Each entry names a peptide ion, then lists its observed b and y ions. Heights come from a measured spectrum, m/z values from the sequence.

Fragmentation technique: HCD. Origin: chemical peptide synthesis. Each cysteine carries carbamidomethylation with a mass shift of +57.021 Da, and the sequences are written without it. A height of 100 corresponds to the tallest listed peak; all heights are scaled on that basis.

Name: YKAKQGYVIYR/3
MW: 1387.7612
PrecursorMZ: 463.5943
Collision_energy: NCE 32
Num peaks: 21
175.119 49 y1
292.166 10 b2
310.182 6 b5^2
338.182 45 y2
363.203 4 b3
420.224 5 b7^2
451.266 100 y3
491.298 3 b4
513.790 24 y8^2
549.309 24 y9^2
550.335 72 y4
613.356 41 y10^2
619.356 7 b5
676.378 9 b6
713.398 15 y5
770.420 73 y6
839.441 9 b7
898.478 65 y7
938.509 4 b8
1026.573 5 y8
1097.610 6 y9

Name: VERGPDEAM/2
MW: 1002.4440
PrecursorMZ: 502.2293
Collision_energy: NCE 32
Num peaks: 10
150.058 77 y1
221.095 23 y2
327.664 6 b6^2
385.219 8 b3
392.185 9 b7^2
654.321 65 b6
775.340 10 y7
783.363 100 b7
854.400 40 b8
904.383 10 y8

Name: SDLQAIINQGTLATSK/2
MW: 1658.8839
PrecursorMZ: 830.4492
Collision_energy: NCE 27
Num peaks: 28
147.113 3 y1
203.066 5 b2
234.145 10 y2
316.150 19 b3
335.193 18 y3
406.230 16 y4
444.209 18 b4
515.246 63 b5
516.788 1 y10^2
519.314 9 y5
608.848 1 y12^2
620.361 5 y6
628.330 34 b6
672.878 5 y13^2
677.383 24 y7
729.420 3 y14^2
741.414 9 b7
805.441 13 y8
855.457 1 b8
919.484 66 y9
983.516 4 b9
1032.568 100 y10
1040.537 1 b10
1141.585 1 b11
1145.652 53 y11
1216.690 47 y12
1325.706 1 b13
1344.748 6 y13

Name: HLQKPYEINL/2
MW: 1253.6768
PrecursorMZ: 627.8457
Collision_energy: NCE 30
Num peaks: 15
132.102 18 y1
246.145 60 y2
251.150 100 b2
359.229 13 y3
379.209 23 b3
448.735 54 b7^2
505.277 71 b8^2
507.304 20 b4
562.298 39 b9^2
748.388 27 y6
767.420 10 b6
896.462 39 b7
1004.541 20 y8
1009.547 38 b8
1117.625 19 y9

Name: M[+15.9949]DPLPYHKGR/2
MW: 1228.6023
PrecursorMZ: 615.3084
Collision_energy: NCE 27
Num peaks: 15
175.119 4 y1
232.140 5 y2
263.070 13 b2
360.122 6 b3
360.235 4 y3
379.209 17 y6^2
473.206 10 b4
484.277 100 y8^2
497.294 4 y4
541.791 3 y9^2
570.259 2 b5
660.358 3 y5
757.410 56 y6
967.547 21 y8
1082.574 3 y9

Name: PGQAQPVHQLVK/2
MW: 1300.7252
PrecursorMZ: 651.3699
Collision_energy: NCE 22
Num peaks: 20
147.113 12 y1
246.181 12 y2
283.140 26 b3
354.177 25 b4
359.265 6 y3
472.241 4 b9^2
482.236 68 b5
487.324 5 y4
528.783 29 b10^2
574.333 17 y10^2
578.317 65 b11^2
602.844 17 y11^2
624.383 12 y5
678.357 6 b7
820.504 100 y7
943.474 6 b9
948.562 15 y8
1019.600 20 y9
1056.558 14 b10
1155.627 12 b11